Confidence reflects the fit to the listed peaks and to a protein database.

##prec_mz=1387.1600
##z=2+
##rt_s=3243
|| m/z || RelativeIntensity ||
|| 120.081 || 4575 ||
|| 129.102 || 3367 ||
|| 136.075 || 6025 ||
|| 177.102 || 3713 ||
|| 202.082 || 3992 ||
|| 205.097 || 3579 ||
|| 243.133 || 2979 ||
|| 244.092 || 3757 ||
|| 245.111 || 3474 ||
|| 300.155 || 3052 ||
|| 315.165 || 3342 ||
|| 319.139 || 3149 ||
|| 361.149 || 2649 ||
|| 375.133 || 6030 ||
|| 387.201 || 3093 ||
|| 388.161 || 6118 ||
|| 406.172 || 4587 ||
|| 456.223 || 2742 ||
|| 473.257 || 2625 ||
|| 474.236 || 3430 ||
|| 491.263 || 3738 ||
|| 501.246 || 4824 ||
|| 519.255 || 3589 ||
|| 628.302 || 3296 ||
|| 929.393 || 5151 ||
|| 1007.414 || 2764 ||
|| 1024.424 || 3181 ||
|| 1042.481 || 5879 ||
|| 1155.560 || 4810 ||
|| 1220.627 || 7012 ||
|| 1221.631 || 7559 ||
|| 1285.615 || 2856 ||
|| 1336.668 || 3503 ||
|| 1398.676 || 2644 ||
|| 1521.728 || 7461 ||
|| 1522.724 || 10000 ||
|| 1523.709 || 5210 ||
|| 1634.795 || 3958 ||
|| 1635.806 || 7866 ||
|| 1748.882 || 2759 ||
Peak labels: y(10) (1220.627), y(13) (1521.728), y(14) (1634.795), b(2) (205.097), b(3) (319.139), b(4) (406.172), b(5) (519.255), b(4)-H2O (388.161), b(5)-H2O (501.246), a(2) (177.102), a(5) (491.263), internal LGE (300.155), internal NSL (315.165), internal MDQ (375.133), imm. F (120.081), imm. Y (136.075), y(10) 13C (1221.631), y(13) 13C (1522.724)
First choice: GFNSLMDQM(ox)VLGEDLRNEDLLEGY-(amid)
Match confidence: moderate, 80%
Alternative assignments: GFNSLM(ox)DQMVLGEDLRNEDLLEGY-(amid) [very weak, 10%]
Source protein: Neuropeptide NPLP3 (A0A2U9PFS9); Residues: 219-242

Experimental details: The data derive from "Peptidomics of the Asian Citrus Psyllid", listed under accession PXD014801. organism=Diaphorina citri. Protease digestion: not performed. Spectra were acquired on Orbitrap Fusion Lumos.